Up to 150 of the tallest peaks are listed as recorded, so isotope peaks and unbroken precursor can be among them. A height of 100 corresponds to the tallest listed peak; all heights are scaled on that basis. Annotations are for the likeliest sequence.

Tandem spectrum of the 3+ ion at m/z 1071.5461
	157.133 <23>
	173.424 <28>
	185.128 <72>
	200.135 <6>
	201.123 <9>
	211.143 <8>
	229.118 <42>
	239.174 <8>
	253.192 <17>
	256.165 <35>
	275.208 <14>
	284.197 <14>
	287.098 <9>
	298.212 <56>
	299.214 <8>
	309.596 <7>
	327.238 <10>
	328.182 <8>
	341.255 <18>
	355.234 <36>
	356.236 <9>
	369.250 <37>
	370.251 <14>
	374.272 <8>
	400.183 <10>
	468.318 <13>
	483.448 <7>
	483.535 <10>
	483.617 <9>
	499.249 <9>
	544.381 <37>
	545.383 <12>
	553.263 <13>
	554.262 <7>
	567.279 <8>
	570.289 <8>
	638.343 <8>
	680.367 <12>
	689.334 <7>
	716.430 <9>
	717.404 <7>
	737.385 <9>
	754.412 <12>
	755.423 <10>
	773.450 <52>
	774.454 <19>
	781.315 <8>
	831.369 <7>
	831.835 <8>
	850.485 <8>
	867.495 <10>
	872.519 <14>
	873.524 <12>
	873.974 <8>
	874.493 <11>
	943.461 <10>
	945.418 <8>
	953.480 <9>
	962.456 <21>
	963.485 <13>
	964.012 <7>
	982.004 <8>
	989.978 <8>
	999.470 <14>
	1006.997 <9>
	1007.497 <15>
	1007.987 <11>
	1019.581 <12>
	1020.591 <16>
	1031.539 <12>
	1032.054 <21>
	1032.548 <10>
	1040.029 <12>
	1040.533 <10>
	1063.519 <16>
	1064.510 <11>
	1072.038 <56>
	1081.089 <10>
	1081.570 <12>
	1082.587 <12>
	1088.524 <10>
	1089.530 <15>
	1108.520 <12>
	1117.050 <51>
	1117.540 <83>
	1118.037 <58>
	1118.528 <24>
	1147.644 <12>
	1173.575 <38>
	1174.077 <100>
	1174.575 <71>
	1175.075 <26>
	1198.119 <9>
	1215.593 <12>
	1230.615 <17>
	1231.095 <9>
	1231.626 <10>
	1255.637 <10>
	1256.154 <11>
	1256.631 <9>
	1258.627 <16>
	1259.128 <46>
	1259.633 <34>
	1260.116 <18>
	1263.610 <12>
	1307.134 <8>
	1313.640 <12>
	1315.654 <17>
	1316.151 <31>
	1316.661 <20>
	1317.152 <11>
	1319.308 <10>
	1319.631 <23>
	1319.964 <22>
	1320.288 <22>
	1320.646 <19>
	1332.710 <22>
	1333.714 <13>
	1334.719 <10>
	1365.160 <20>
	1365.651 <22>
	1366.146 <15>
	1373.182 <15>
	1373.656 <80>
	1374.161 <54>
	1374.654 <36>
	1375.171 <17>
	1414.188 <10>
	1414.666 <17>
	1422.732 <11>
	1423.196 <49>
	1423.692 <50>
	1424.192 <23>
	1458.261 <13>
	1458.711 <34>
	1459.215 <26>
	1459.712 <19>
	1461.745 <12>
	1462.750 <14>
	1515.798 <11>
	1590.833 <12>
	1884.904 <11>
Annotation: 275.208: y2+ +KK | 374.272: y3+ +V | 544.381: y5+ +GI | 716.430: y7+ +GD | 773.450: y8+ +G | 872.519: y9+ +V | 1019.581: y10+ +F | 1147.644: y11+ +Q | 1332.710: y13+ +GQ | 1006.997: y18++ | 1088.524: y19++ +Y | 1117.050: y20++ +G | 1173.575: y21++ +L | 1258.627: y23++ +GI | 1315.654: y24++ +N | 1373.182: y25++ +D | 185.128: b2+ +IA | 298.212: b3+ +L | 369.250: b4+ +A | 468.318: b5+ +V | 754.412: b8+ +DNG | 867.495: b9+ +I | 1108.520: y20-NH3++ | 1307.134: y24-NH3++ | 1414.188: y26-NH3++ | 680.367: b7-NH3+ | 737.385: b8-NH3+ | 157.133: a2+ | 341.255: a4+ | 256.165: int ALA | 284.197: int LAV | 287.098: int DNG | 355.234: int ALAV | 400.183: int AVDN | 299.214: b3+ isotope | 356.236: int ALAV isotope | 370.251: b4+ isotope | 545.383: y5+ isotope | 774.454: y8+ isotope | 873.524: y9+ isotope | 1007.497: y18++ isotope | 1174.077: y21++ isotope | 1174.575: y21++ 2nd isotope | 1175.075: y21++ 3rd isotope | 1259.128: y23++ isotope | 1259.633: y23++ 2nd isotope | 1316.151: y24++ isotope | 1316.661: y24++ 2nd isotope | 1317.152: y24++ 3rd isotope | 1333.714: y13+ isotope | 1334.719: y13+ 2nd isotope
Best hit: IALAVDNGILGYEMYQEGQQFVGGDGIVKK [99%]
Mods: none
Formula: C144H226N36O45S
Explained intensity: 43%
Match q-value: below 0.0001
Protein: UPF0597 protein ABID13_002835 (ABID13_002835, A0A3E2VS49)
Protein positions: 373-402
Species: Enterocloster citroniae
Measured neutral mass: 3211.616 Da
Stretches of unproven order: I1-A2, E13-E17, G18-Q19, G24-D25, G26-I27

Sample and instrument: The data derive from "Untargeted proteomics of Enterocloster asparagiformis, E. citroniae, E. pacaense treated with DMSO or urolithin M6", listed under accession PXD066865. Sample conditions: material: cell lysate; treatment: vehicle (DMSO); time: 4 h. The enzyme used for digestion was trypsin. The spectra were recorded on Orbitrap Fusion.